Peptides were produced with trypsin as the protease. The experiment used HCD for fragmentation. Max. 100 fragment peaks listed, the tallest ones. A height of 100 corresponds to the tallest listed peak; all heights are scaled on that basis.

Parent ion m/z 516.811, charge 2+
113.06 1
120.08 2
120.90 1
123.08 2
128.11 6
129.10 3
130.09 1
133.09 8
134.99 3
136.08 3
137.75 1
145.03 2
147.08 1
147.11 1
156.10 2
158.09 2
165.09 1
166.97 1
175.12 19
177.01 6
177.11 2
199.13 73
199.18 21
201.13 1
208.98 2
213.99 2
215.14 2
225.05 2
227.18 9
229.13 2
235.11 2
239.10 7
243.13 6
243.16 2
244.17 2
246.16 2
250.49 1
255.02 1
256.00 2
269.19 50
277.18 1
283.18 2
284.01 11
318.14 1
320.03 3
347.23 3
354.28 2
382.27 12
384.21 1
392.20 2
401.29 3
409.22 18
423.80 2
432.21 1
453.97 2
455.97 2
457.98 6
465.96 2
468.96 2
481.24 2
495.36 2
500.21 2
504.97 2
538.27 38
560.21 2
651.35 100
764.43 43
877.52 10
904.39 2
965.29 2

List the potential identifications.
[Acetyl]-LLILEYAR [0.99]

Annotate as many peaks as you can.
ion	m/z
a1+	128.11
imm(Y)	136.08
b1+	156.10
y1-NH3+	158.09
y1+	175.12
int. LI-CO	199.18
int. LE-CO	215.14
int. LI	227.18
y2-NH3+	229.13
int. YA	235.11
int. LE	243.13
y2+	246.16
b2+	269.19
a3+	354.28
b3+	382.27
y3-NH3+	392.20
y3+	409.22
b4+	495.36
y4+	538.27
y5+	651.35
y6+	764.43
y7+	877.52

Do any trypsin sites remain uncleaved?
No missed cleavages.